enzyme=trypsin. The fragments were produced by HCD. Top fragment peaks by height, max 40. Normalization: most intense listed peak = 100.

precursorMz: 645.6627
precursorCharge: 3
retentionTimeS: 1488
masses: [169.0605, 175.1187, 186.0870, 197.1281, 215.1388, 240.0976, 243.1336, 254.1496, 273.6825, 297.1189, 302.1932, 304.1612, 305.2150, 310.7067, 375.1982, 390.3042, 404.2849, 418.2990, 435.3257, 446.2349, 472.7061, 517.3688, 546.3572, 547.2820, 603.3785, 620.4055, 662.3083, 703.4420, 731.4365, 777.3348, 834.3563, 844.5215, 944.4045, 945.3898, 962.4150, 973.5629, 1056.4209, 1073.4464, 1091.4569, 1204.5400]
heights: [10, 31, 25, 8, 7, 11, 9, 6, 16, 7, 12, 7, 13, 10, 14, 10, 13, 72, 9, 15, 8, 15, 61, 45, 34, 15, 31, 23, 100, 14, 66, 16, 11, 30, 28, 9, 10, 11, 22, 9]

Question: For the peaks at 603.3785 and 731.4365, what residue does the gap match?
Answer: Difference 128.0580, in line with glutamine (Q) (residue mass 128.0586).

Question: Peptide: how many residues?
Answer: 15 residues long.

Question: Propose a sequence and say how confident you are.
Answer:
1) [TMTpro]-LQGQLEQGDDTAAER (0.99)

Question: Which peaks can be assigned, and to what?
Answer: [(175.1187, "y1+"), (186.0870, "int QG"), (215.1388, "int LE-CO"), (243.1336, "int LE"), (304.1612, "y2+"), (305.2150, "tag ion"), (375.1982, "y3+"), (390.3042, "a1+"), (418.2990, "b1+"), (446.2349, "y4+"), (472.7061, "y9-H2O++"), (546.3572, "b2+"), (547.2820, "y5+"), (603.3785, "b3+"), (662.3083, "y6+"), (703.4420, "a4+"), (731.4365, "b4+"), (777.3348, "y7+"), (834.3563, "y8+"), (844.5215, "b5+"), (944.4045, "y9-H2O+"), (945.3898, "y9-NH3+"), (962.4150, "y9+"), (973.5629, "b6+"), (1073.4464, "y10-H2O+"), (1091.4569, "y10+"), (1204.5400, "y11+")]

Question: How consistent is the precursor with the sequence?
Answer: Using the theoretical m/z of 645.6628, one obtains an error of -0.2 ppm.

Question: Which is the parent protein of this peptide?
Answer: ATP-binding cassette sub-family F member 1 (ABCF1, Q8NE71), residues 397 to 411.